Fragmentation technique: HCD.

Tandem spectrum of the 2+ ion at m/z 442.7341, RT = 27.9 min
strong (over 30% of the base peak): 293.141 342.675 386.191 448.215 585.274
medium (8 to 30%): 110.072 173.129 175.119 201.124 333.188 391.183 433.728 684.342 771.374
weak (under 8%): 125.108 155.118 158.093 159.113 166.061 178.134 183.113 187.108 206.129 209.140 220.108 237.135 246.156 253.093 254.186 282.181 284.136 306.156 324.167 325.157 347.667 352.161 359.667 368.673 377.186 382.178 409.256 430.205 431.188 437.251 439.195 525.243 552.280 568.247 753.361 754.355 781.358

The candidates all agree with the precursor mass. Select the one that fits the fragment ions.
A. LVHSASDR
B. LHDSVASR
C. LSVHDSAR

C (LSVHDSAR). Matched b and y ions stand at 5 for A, 5 for B and 13 for C.

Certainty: confident, 99%
What each peak is:
* 110.072 = Imm-H
* 158.093 = y(1)-NH3
* 159.113 = SV-CO internal
* 173.129 = a(2)
* 175.119 = y(1)
* 183.113 = b(2)-H2O
* 187.108 = SV internal
* 201.124 = b(2)
* 209.140 = VH-CO internal
* 237.135 = VH internal
* 246.156 = y(2)
* 253.093 = HD internal
* 282.181 = b(3)-H2O
* 284.136 = y(5)-H2O++
* 293.141 = y(5)++
* 306.156 = SVH-H2O internal
* 324.167 = SVH internal
* 333.188 = y(3)
* 342.675 = y(6)++
* 352.161 = VHD internal
* 377.186 = y(7)-H2O++
* 386.191 = y(7)++
* 409.256 = a(4)
* 430.205 = y(4)-H2O
* 431.188 = y(4)-NH3
* 433.728 = precursor-H2O++
* 437.251 = b(4)
* 439.195 = SVHD internal
* 448.215 = y(4)
* 552.280 = b(5)
* 568.247 = y(5)-NH3
* 585.274 = y(5)
* 684.342 = y(6)
* 753.361 = y(7)-H2O
* 754.355 = y(7)-NH3
* 771.374 = y(7)